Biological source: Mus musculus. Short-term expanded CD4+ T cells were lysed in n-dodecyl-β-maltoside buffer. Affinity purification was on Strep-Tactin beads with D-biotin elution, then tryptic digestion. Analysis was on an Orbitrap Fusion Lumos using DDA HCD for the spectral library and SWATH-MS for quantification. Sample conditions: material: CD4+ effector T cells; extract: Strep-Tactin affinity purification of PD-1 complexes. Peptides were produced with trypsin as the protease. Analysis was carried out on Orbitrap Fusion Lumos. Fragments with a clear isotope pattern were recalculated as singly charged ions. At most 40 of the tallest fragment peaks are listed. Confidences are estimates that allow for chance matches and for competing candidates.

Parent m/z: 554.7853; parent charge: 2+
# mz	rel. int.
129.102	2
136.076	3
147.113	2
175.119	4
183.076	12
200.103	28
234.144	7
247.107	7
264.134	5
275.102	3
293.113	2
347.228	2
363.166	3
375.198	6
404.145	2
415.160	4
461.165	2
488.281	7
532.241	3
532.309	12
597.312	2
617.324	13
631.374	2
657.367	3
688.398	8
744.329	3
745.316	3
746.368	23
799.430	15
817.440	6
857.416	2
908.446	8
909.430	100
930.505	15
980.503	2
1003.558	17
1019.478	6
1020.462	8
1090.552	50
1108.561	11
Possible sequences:
* QYT(fo)GVNAISK: probable, 90%
Mods: formylation on T3
Mass error: +0.0 ppm
Explained intensity: 22%
Source protein: Actin-related protein 3 (Actr3, Q99JY9)
Position in protein: 255-264
Organism: Mus musculus
Order taken from the database: N6-A7
Assigned peaks: 147.113 y1; 234.144 y2; 347.228 y3; 532.309 y5; 631.374 y6; 688.398 y7; 817.440 y8; 980.503 y9; 129.102 y1-H2O; 799.430 y8-H2O; 275.102 b2-NH3; 404.145 b3-NH3; 461.165 b4-NH3; 744.329 b7-H2O; 745.316 b7-NH3; 857.416 b8-H2O; 264.134 a2; 1108.561 precursor; 136.076 Y immonium